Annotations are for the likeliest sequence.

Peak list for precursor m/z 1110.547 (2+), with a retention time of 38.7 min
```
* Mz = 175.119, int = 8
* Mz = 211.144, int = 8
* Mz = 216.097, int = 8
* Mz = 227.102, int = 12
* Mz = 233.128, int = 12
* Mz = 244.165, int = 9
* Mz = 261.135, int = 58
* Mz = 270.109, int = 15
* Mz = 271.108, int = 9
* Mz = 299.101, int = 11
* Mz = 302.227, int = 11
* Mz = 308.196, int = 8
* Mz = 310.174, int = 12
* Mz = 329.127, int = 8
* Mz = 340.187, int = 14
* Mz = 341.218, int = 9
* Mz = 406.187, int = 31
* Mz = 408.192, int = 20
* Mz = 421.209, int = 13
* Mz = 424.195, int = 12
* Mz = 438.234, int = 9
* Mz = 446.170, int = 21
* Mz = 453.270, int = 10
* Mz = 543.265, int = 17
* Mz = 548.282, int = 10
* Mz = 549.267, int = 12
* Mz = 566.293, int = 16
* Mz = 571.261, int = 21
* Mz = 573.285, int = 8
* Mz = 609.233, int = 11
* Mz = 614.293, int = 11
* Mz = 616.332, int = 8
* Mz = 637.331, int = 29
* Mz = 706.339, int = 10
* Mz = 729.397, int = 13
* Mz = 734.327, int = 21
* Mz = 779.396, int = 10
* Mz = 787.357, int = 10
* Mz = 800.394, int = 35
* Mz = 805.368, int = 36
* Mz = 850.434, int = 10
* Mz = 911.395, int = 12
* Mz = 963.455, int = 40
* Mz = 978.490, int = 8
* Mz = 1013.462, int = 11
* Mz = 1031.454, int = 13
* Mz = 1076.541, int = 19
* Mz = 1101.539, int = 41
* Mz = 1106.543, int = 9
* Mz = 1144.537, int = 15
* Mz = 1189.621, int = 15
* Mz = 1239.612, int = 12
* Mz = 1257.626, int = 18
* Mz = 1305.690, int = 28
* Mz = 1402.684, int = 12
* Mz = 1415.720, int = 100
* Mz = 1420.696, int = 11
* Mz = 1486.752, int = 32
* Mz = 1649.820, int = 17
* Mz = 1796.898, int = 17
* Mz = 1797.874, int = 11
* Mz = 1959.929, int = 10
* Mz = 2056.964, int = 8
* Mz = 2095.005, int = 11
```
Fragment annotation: 310.174: y2; 438.234: y3; 566.293: y4; 637.331: y5; 800.394: y6; 963.455: y7; 1076.541: y8; 1189.621: y9; 1415.720: y11; 1486.752: y12; 1649.820: y13; 1796.898: y14; 1959.929: y15; 261.135: b2; 424.195: b3; 571.261: b4; 734.327: b5; 805.368: b6; 1031.454: b8; 1144.537: b9; 1257.626: b10; 1420.696: b11; 421.209: y3-17; 548.282: y4-18; 549.267: y4-17; 406.187: b3-18; 787.357: b6-18; 1013.462: b8-18; 1239.612: b10-18; 1402.684: b11-18; 706.339: a5; 1101.539: precursor-18(2+); 227.102: int. PE; 340.187: int. PEL; 408.192: int. PYF; 453.270: int. PELL; 616.332: int. PELLY; 779.396: int. PELLYY
Sequences that fit:
* (+26)-HPYFYAPELLYYAQQYK, 45%

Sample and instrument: Source organism: Ursus arctos arctos. The enzyme used for digestion was trypsin. Instrument used: Q Exactive HF. Fragmentation used: HCD.